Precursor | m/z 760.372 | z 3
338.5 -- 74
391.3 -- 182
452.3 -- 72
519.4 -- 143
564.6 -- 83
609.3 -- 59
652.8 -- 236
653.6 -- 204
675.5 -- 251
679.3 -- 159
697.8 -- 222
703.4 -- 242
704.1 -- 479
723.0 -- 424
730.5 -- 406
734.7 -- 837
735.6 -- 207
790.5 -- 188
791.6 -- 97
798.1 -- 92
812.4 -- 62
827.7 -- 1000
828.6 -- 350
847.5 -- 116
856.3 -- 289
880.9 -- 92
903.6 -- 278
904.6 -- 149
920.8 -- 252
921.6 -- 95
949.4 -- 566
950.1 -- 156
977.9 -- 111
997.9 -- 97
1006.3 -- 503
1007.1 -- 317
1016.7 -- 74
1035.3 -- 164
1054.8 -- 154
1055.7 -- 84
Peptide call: (+57.02)-NPNGWWYC(+57.02)QILDGVKPFK
Estimated confidence: 80%
Measured neutral mass: 2278.094 Da
Explained peaks:
338.5  y(6)^2
391.3  y(3)
452.3  y(8)^2
519.4  y(4)
609.3  b(5)-NH3
652.8  y(11)^2
675.5  y(6)
734.7  y(12)^2
790.5  y(7)
791.6  y(7) M+1
812.4  b(6)
827.7  y(13)^2
880.9  b(14)^2
903.6  y(8)
904.6  y(8) M+1
920.8  y(14)^2
949.4  y(15)^2
1006.3  y(16)^2
1016.7  y(9)
1054.8  y(17)^2

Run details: Sample source (organism): Homo sapiens. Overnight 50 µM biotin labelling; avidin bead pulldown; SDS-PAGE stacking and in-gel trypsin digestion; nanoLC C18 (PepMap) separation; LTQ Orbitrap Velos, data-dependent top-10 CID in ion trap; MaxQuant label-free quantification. The sample: strain: MDA-MB-231; material: cells; extract: avidin pulldown of biotinylated proteins. Enzyme: trypsin. Data were collected on LTQ Orbitrap Velos. Fragments were measured at unit resolution, so match them within 0.5 m/z.